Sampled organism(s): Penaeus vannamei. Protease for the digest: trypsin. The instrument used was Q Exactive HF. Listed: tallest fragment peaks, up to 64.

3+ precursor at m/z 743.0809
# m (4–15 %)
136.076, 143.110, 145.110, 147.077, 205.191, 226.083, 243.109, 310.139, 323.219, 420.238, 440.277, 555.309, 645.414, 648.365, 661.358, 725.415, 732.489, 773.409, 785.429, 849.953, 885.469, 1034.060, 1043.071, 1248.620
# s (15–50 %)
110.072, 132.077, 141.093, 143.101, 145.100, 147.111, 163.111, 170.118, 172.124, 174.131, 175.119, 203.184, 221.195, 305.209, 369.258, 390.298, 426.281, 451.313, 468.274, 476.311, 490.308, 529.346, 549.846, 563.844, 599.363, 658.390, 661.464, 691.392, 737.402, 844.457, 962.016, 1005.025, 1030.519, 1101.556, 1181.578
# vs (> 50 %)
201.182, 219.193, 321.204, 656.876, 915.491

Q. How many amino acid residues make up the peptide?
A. 15 residues in total.

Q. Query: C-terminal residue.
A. Arginine (R).

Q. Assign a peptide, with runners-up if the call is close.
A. [+304.2054]-K[+304.2054]NQFAN[+0.9840]AADEAVAIR (99%)

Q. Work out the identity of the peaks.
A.
  175.119 y1+
  529.346 y5+
  658.390 y6+
  773.409 y7+
  844.457 y8+
  915.491 y9+
  1030.519 y10+
  1101.556 y11+
  1248.620 y12+
  369.258 b1++
  426.281 b2++
  490.308 b3++
  563.844 b4++
  599.363 b5++
  656.876 b6++
  785.429 b9++
  849.953 b10++
  885.469 b11++
  648.365 b6-NH3++
  962.016 b13-NH3++
  737.402 prec-NH3+++

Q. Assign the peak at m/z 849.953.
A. Identity of m/z 849.953: b10++ - the first 10 residues (KNQFANAADE), charge 2+.

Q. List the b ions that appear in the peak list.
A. b1, b2, b3, b4, b5, b6, b9, b10 and b11.

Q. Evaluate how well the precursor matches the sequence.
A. The error is -0.4 ppm relative to the theoretical m/z of 743.0812.

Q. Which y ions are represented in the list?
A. y1, y5, y6, y7, y8, y9, y10, y11 and y12.